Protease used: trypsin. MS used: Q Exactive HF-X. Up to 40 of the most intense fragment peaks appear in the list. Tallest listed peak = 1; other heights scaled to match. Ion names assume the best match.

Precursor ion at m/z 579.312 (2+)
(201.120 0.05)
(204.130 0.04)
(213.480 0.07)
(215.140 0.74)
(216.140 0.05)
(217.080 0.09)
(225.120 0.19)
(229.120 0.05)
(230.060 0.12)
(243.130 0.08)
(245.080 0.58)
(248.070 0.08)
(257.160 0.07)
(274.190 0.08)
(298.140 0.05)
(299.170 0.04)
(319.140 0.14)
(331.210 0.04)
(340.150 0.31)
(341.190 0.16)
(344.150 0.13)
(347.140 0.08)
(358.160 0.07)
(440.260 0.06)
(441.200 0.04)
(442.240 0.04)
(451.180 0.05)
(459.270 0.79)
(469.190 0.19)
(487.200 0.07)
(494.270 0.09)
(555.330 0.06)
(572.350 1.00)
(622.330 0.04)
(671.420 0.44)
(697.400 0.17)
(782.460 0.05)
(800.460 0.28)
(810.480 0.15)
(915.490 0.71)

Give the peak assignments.
ion	m/z
a2	215.140
b2-H2O	225.120
internal ID	229.120
b2	243.130
y2-NH3	257.160
y2	274.190
internal IGQ	299.170
b3-H2O	340.150
b3	358.160
y4-NH3	442.240
y4	459.270
b4-H2O	469.190
b4	487.200
y5-NH3	555.330
y5	572.350
y6	671.420
y7-H2O	782.460
y7	800.460
y8	915.490

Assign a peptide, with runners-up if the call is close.
EIDEVIGQVR (prob. 0.99)